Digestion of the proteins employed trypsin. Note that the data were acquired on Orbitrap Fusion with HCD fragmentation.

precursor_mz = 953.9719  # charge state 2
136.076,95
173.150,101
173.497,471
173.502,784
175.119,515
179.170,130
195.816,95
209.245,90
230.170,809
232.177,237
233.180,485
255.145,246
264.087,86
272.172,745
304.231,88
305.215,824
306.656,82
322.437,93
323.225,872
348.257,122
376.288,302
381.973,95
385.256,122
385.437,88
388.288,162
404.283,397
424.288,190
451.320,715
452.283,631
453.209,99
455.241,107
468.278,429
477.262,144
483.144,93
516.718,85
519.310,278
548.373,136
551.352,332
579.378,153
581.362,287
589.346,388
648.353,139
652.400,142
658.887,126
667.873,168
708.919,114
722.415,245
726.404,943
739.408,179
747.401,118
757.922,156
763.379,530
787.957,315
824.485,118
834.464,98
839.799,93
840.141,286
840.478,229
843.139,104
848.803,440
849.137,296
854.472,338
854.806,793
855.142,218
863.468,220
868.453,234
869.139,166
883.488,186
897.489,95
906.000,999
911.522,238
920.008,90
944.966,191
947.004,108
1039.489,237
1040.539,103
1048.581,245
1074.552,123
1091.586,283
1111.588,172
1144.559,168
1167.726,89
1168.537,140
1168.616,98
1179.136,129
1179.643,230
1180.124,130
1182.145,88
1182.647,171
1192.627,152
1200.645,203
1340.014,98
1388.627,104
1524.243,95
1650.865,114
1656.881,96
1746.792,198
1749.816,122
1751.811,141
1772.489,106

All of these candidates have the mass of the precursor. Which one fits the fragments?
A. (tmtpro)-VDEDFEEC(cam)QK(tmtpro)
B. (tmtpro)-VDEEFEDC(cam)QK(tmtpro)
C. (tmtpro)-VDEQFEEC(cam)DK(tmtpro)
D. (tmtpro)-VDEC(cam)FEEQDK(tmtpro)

Select A ((tmtpro)-VDEDFEEC(cam)QK(tmtpro)). A count of matched b and y ions gives 12 for A, 8 for B, 5 for C and 5 for D.

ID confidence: 99%
Peak labels:
m/z 305.22: cleaved tag
m/z 451.32: y1
m/z 763.38: b4
m/z 404.28: b1
m/z 376.29: a1
m/z 519.31: b2
m/z 1039.49: b6
m/z 868.45: y4
m/z 944.97: p-H2O(2+)
m/z 739.41: y3
m/z 1144.56: y6
m/z 579.38: y2
m/z 1168.54: b7
m/z 648.35: b3
m/z 1388.63: y8